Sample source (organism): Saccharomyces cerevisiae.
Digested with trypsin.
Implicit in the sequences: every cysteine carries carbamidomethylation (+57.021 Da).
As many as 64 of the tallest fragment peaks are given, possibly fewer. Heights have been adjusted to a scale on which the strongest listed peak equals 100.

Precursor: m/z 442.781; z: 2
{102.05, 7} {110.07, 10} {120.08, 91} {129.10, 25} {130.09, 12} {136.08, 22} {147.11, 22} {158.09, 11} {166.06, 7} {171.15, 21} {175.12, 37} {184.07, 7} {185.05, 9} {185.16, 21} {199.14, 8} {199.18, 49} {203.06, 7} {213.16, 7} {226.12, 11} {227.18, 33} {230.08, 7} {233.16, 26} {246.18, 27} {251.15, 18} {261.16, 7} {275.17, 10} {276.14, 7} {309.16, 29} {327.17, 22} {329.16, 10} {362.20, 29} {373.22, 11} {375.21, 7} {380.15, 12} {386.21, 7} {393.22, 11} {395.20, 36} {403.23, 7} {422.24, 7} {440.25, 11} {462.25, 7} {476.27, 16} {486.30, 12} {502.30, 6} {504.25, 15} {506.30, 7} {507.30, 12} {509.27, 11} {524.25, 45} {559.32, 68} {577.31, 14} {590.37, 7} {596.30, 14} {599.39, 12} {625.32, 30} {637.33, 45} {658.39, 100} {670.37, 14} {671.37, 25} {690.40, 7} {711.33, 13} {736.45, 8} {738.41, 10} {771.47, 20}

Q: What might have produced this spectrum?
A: ILVGVVER, probability 99%

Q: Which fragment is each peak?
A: y1 +R = 175.12, y3 +VE = 403.23, y4 +V = 502.30, y5 +G = 559.32, y6 +V = 658.39, y7 +L = 771.47, b2 +IL = 227.18, y1-NH3 = 158.09, a2 = 199.18, imm(E) = 102.05

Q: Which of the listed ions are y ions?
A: y1, y3, y4, y5, y6 and y7.

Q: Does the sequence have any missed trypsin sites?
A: Zero.